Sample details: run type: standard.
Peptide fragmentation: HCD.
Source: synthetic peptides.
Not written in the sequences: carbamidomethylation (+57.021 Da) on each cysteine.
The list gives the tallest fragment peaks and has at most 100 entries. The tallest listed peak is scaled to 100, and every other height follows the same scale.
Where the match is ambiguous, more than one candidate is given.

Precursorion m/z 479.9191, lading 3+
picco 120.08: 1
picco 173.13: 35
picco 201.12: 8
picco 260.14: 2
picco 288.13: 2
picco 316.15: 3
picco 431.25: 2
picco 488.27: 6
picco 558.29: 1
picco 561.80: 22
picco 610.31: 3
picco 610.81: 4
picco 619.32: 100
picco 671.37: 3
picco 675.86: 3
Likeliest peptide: SLDFNTRTQVTR
P(correct): 0.90
Other possibilities: none in contention
Elemental formula: C60H100N20O21
Calculated monoisotopic mass: 1436.7372 Da
Intensity explained: 95%
Neutral mass: 1436.735 Da
Order taken from the database: T6-R12
Fragment ions: 120.08 imm(F) | 173.13 a2 | 201.12 b2 | 316.15 b3 | 431.25 y7^2 | 488.27 y8^2 | 561.80 y9^2 | 610.31 y10-18^2 | 610.81 y10-17^2 | 619.32 y10^2 | 675.86 y11^2